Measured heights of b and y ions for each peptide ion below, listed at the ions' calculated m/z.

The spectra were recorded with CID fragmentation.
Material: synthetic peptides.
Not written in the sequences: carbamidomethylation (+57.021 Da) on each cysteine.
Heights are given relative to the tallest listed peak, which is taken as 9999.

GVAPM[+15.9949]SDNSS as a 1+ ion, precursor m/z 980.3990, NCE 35
656.219   100 y6
674.281   400 b7
753.272   9999 y7
788.324   600 b8
824.309   4399 y8
875.356   1200 b9
923.378   100 y9

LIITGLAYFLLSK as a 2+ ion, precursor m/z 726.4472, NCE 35
227.175   909 b2
234.145   909 y2
340.259   454 b3
347.229   1363 y3
441.307   909 b4
460.313   1817 y4
477.787   909 y8 2+
498.329   1817 b5
506.297   454 y9 2+
607.381   2273 y5
611.413   2727 b6
613.363   5000 y11 2+
669.905   9999 y12 2+
682.450   2727 b7
770.445   3181 y6
841.482   4091 y7
845.513   1363 b8
954.566   2273 y8
992.582   1363 b9
1011.587   4091 y9
1105.666   1817 b10
1112.635   4545 y10
1218.750   2727 b11
1225.719   4091 y11
1305.782   909 b12

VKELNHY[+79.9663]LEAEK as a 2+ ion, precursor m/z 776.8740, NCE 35
228.171   300 b2
276.155   400 y2
347.193   1600 y3
357.213   700 b3
416.678   300 y6 2+
470.297   800 b4
476.235   600 y4
485.208   500 y7 2+
539.260   500 b8 2+
542.229   300 y8 2+
584.340   800 b5
589.319   1899 y5
598.771   500 y9 2+
603.781   1100 b9 2+
639.300   2700 b10 2+
663.292   4199 y10 2+
703.821   4799 b11 2+
721.399   1500 b6
727.340   9999 y11 2+
832.349   1700 y6
964.429   700 b7
969.408   1800 y7
1077.513   1200 b8
1083.451   2099 y8
1196.535   1700 y9
1206.555   3501 b9
1277.593   2099 b10
1325.577   600 y10
1406.635   2400 b11

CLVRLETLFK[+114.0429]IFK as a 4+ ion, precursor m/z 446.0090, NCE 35
147.113   1999 y1
204.136   300 y3 2+
217.139   100 y4 3+
265.149   400 b4 2+
274.122   1500 b2
294.181   9999 y2
321.691   100 b5 2+
325.205   1800 y4 2+
373.190   500 b3
380.553   300 y8 3+
386.213   2099 b6 2+
398.739   1400 y5 2+
407.265   8900 y3
418.248   4899 y9 3+
436.737   2800 b7 2+
455.281   100 y6 2+
458.924   4699 b10 3+
470.282   1200 y10 3+
493.279   5297 b8 2+
496.618   6298 b11 3+
503.305   6699 y11 3+
505.805   900 y7 2+
529.292   300 b4
540.999   800 y12 3+
545.641   3798 b12 3+
566.813   4099 b9 2+
570.327   3899 y8 2+
626.869   200 y9 2+
642.376   200 b5
649.403   2600 y4
687.882   1300 b10 2+
704.919   100 y10 2+
744.424   300 b11 2+
771.418   600 b6
796.472   700 y5
872.466   1000 b7
985.550   1500 b8
1132.618   500 b9

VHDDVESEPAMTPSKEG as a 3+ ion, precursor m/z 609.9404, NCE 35
205.082   400 y2
210.608   100 y4 2+
237.135   200 b2
259.134   700 y5 2+
283.632   100 b5 2+
309.658   600 y6 2+
333.177   400 y3
348.153   200 b6 2+
352.162   200 b3
375.179   500 y7 2+
391.669   200 b7 2+
410.697   300 y8 2+
420.209   500 y4
456.191   1500 b8 2+
459.223   9999 y9 2+
467.188   400 b4
504.717   800 b9 2+
517.262   6699 y5
523.745   1500 y10 2+
540.236   2099 b10 2+
566.257   1800 b5
567.261   900 y11 2+
618.309   2400 y6
631.782   300 y12 2+
656.280   8398 b12 2+
681.316   100 y13 2+
695.299   1500 b6
704.806   300 b13 2+
748.322   800 b14 2+
749.350   1700 y7
782.332   600 b7
796.343   200 y15 2+
812.370   5497 b15 2+
820.387   700 y8
876.891   2800 b16 2+
911.374   6298 b8
917.440   2099 y9
1008.427   100 b9
1046.482   1200 y10
1079.464   600 b10
1210.505   300 b11
1311.552   300 b12

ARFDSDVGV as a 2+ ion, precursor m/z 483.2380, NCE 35
175.108   3300 y2
228.146   100 b2
274.176   600 y3
389.203   200 y4
396.188   800 b7 2+
424.698   1899 b8 2+
490.241   200 b4
577.273   200 b5
692.300   1400 b6
738.330   200 y7
791.368   9999 b7
848.390   2900 b8

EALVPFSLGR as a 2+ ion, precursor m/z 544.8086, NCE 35
201.087   816 b2
232.140   204 y2
314.171   3674 b3
338.692   2448 y6 2+
345.224   408 y3
388.227   612 y7 2+
413.239   8774 b4
432.257   612 y4
579.325   204 y5
676.378   9999 y6
775.446   2856 y7
888.530   1224 y8

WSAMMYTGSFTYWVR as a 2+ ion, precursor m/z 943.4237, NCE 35
274.187   300 y2
345.156   400 b3
460.267   2600 y3
476.196   600 b4
558.777   100 y9 2+
607.237   1200 b5
623.330   3000 y4
640.309   200 y10 2+
705.829   500 y11 2+
724.378   3300 y5
770.300   1899 b6
771.349   1300 y12 2+
850.384   300 y14 2+
871.348   3701 b7
928.369   800 b8
958.478   3200 y7
1015.401   9501 b9
1116.547   9999 y9
1162.470   700 b10
1263.517   800 b11
1279.611   9398 y10
1410.651   4299 y11
1426.581   900 b12
1541.692   1200 y12
1612.660   1000 b13
1699.761   100 y14
1711.728   400 b14

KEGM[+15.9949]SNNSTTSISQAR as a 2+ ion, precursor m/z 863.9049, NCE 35
461.247   9999 y4
574.331   3332 y5
661.363   6664 y6
762.410   5000 y7
799.857   3332 y15 2+
950.490   6664 y9
1064.533   5000 y10
1178.576   3332 y11
1265.608   3332 y12
1266.563   3332 b12
1469.665   1666 y14

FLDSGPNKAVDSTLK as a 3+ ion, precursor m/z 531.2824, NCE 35
261.160   900 b2
331.690   200 y6 2+
376.187   400 b3
430.219   300 b8 2+
431.256   200 y8 2+
448.277   400 y4
463.219   200 b4
465.738   300 b9 2+
488.277   300 y9 2+
515.272   400 b10 2+
520.240   600 b5
536.803   300 y10 2+
563.304   1000 y5
565.314   800 y11 2+
572.785   200 b11 2+
608.830   1400 y12 2+
616.301   100 b12 2+
617.293   100 b6
662.372   800 y6
666.344   9999 y13 2+
722.886   1200 y14 2+
731.336   200 b7
733.409   1000 y7
930.468   100 b9